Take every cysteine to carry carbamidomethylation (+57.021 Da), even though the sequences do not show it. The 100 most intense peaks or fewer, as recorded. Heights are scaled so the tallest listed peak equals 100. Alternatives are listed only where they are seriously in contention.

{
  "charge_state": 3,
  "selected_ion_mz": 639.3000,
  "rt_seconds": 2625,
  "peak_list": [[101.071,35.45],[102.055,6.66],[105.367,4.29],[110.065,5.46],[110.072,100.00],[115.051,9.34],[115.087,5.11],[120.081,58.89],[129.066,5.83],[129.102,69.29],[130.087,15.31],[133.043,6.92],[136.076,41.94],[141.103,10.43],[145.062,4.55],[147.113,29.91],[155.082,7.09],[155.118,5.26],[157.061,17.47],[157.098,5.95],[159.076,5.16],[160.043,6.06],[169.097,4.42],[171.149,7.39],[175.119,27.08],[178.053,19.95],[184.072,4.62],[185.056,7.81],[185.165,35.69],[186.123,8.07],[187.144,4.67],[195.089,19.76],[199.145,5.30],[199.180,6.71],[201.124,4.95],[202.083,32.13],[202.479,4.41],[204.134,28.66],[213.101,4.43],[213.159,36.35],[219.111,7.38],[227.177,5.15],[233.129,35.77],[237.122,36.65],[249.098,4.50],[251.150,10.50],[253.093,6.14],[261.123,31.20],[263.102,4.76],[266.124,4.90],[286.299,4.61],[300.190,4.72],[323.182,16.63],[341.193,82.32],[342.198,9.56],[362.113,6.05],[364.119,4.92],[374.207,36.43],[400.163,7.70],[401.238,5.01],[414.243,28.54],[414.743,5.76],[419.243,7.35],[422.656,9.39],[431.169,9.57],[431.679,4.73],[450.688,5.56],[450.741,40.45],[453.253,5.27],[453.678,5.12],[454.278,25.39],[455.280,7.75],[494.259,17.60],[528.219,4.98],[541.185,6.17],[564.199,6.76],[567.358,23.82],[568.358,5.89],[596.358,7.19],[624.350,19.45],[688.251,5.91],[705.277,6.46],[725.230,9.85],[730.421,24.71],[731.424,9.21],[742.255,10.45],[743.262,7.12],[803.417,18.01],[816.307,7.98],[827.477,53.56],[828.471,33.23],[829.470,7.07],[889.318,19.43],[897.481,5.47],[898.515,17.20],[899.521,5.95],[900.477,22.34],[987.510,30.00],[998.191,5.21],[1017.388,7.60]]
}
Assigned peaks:
* 110.072 = imm. H
* 341.193 = y3
* 129.102 = y1-H2O
* 120.081 = imm. F
* 827.477 = y7
* 136.076 = imm. Y
* 374.207 = int. PYL
* 233.129 = int. PY-CO
* 101.071 = imm. Q
* 202.083 = b2
* 261.123 = int. PY
* 147.113 = y1
* 204.134 = y2
* 414.243 = y7++
* 454.278 = y4
* 730.421 = y6
* 567.358 = y5
* 195.089 = int. HG
* 624.350 = int. PYLLH
* 889.318 = b7
* 898.515 = y8
* 323.182 = y3-H2O
* 130.087 = y1-NH3
* 251.150 = int. LH
* 742.255 = b6
* 141.103 = int. AP-CO
* 725.230 = b6-NH3
* 342.198 = y3 13C
* 731.424 = y6 13C
* 186.123 = y2-H2O
* 185.056 = b2-NH3
* 455.280 = y4 13C
* 400.163 = int. HDF
* 1017.388 = b8
* 743.262 = b6 13C
* 133.043 = imm. C(cam)
* 199.180 = int. LL-CO
* 541.185 = int. CQHD
* 253.093 = int. HD
* 362.113 = b3
* 899.521 = y8 13C
* 568.358 = y5 13C
* 414.743 = y7++ 13C
* 227.177 = int. LL
* 528.219 = int. QHDF
* 266.124 = int. QH
* 263.102 = int. DF
* 184.072 = b2-H2O
* 169.097 = int. AP
Top hit: SNCQHDFQAPYLLHGK via the M+1 peak [90%]
Molecular formula: C84H123N25O25S; Calculated monoisotopic mass: 1913.8843 Da; Matched intensity: 65%; Protein match: MICOS complex subunit MIC10 (MICOS10, Q5TGZ0); Species: Homo sapiens; Precursor neutral mass: 1914.878 Da (M+1 peak); Residues the ladder does not order: S1-N2, Q4-D6

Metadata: Taxon: Homo sapiens. The sample: material: breast tumor biopsy tissue; clinical group: breast adenocarcinoma. For these spectra the fragmentation method was HCD.